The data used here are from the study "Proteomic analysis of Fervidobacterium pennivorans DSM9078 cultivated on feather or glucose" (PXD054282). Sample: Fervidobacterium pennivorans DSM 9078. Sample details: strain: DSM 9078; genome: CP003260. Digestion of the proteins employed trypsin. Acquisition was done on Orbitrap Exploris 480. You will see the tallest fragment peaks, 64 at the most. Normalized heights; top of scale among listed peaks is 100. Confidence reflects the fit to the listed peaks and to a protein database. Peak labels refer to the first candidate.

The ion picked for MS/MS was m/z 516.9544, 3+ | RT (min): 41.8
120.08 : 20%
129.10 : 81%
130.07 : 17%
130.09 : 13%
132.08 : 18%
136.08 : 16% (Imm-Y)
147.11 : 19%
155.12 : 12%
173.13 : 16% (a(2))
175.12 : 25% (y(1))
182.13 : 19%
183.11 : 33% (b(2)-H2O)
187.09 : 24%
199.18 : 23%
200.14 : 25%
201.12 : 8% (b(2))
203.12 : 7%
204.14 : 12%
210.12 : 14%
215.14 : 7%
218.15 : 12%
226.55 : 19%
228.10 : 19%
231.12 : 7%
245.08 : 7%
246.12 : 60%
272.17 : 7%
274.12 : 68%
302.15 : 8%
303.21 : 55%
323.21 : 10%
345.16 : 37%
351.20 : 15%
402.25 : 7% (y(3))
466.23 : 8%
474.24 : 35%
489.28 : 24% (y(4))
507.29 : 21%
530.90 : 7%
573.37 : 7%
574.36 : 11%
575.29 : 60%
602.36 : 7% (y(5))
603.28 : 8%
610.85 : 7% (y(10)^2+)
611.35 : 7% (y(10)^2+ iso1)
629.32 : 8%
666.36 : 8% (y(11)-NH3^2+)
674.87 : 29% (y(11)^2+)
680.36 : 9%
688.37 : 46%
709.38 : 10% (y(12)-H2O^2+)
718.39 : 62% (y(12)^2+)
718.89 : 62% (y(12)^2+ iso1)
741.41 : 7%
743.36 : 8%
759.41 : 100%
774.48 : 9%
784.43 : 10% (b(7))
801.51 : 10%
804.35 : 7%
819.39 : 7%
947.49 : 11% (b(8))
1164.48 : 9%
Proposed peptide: LSQLRGEYLSVQR (0.99)
Theoretical neutral mass: 1547.8420 Da
Share of listed intensity explained: 25%
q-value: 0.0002
Source protein: Rad50/SbcC-type AAA domain-containing protein (Ferpe_1043, H9UCA7)
Observed mass: 1547.841 Da
Order not fixed by the main ion series: L4-E7, V11-Q12